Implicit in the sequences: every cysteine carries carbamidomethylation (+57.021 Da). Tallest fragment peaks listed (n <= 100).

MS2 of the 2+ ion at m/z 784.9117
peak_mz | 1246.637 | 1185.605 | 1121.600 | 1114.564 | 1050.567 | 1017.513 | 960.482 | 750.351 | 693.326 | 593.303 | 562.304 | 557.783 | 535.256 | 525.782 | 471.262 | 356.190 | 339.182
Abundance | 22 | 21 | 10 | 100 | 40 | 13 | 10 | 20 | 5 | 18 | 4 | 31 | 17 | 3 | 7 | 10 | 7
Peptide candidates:
- VNGIAPGPIGGTPGM(ox)SK, fairly confident
Formula: C67H113N19O22S
Theoretical neutral mass: 1567.8028 Da
Error: +3.8 ppm
Matched intensity: 87%
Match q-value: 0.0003
Annotated peaks: y12 = 1114.564, y12-CH4SO = 1050.567, y12(2+) = 557.783, y13 = 1185.605, y8 = 750.351, y13(2+) = 593.303, y5 = 535.256, y11 = 1017.513, y10 = 960.482, y13-CH4SO = 1121.600, y5-CH4SO = 471.262, y7 = 693.326, y12-CH4SO(2+) = 525.782

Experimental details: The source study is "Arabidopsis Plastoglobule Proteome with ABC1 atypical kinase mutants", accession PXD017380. Organism of origin: Arabidopsis thaliana. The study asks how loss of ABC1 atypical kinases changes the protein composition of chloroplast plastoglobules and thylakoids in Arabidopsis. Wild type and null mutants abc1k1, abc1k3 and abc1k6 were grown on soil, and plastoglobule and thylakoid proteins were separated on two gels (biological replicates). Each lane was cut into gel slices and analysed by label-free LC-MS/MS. Sample details: strain: Col-0; time: 2.5 weeks growth; medium: soil, 16 hour photoperiod. Proteolytic enzyme: trypsin. The mass spectrometer used for acquisition was Q Exactive.